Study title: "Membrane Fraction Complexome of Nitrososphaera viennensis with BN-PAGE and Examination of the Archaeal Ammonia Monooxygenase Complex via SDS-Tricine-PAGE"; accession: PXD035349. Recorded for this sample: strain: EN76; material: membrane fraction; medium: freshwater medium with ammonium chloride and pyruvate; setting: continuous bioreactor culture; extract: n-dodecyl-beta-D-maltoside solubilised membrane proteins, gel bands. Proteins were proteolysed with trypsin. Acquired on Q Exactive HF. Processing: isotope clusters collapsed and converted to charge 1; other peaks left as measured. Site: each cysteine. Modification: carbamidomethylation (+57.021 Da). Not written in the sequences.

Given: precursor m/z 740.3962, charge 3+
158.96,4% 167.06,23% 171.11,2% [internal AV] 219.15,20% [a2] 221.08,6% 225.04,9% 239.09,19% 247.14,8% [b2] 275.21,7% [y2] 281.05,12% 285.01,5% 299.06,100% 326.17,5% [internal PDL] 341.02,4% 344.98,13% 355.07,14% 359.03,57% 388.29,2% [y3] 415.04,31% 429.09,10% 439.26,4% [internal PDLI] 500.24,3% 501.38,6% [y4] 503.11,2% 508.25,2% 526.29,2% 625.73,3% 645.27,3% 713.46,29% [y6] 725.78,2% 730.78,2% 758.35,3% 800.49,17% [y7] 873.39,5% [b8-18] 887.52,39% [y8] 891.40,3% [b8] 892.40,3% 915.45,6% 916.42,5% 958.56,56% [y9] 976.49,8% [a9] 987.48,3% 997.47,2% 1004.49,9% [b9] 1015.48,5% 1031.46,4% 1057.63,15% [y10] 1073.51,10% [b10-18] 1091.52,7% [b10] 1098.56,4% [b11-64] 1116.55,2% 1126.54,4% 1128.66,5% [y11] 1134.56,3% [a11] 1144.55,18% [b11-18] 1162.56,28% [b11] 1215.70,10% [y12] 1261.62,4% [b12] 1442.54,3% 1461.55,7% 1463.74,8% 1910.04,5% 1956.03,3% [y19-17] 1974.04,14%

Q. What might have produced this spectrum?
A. FVGTTHM(ox)TLSAVASSPDLIKK 0.99

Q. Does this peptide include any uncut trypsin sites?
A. The number of missed sites is 1: after K20.

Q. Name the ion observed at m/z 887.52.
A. Peak m/z 887.52 -> y8: the last 8 residues (SSPDLIKK), charge 1+.

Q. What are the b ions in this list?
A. b2, b8, b9, b10, b11 and b12.

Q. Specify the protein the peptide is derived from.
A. Putative radical SAM domain protein (NVIE_007950, A0A060HI89), residues 301 to 321.